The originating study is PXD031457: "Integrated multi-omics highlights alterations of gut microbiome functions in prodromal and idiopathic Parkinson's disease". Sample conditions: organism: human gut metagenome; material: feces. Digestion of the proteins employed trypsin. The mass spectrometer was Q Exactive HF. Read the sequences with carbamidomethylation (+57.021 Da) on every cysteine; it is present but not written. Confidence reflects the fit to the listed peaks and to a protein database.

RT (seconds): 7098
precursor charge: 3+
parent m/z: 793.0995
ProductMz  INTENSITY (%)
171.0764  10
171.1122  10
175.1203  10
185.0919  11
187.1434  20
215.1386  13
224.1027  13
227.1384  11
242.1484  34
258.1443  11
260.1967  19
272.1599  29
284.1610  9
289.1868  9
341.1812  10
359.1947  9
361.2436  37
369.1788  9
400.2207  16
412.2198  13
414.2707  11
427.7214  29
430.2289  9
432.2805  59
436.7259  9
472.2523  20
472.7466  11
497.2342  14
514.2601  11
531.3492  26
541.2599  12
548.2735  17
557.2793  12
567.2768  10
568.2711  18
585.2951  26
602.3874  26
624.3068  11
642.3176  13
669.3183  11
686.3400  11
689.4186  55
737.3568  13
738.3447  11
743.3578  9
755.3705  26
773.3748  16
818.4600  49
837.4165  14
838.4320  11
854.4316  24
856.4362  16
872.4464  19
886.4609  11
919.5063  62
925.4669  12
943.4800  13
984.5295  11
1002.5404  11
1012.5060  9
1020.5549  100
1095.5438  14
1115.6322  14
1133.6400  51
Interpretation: SALQNATSVASTLLTTESAVATIK
Conf.: 99%
Mass error: +0.8 ppm | Intensity explained: 70% | Bonds covered: 18 of 23 | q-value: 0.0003 | Observed mass: 2376.277 Da | Stretches of unproven order: S1-L3, S11-L13, I23-K24
Fragment assignments: 260.1967 y2, 361.2436 y3, 432.2805 y4, 531.3492 y5, 602.3874 y6, 689.4186 y7, 818.4600 y8, 919.5063 y9, 1020.5549 y10, 1133.6400 y11, 272.1599 b3, 400.2207 b4, 514.2601 b5, 585.2951 b6, 686.3400 b7, 773.3748 b8, 872.4464 b9, 943.4800 b10, 414.2707 y4-H2O, 1002.5404 y10-H2O, 1115.6322 y11-H2O, 497.2342 b5-NH3, 568.2711 b6-NH3, 669.3183 b7-NH3, 755.3705 b8-H2O, 854.4316 b9-H2O, 925.4669 b10-H2O, 1012.5060 b11-H2O, 171.1122 internal-VA, 187.1434 internal-TL-CO, 215.1386 internal-TL, 242.1484 internal-LQ, 258.1443 internal-SVA, 359.1947 internal-ATSV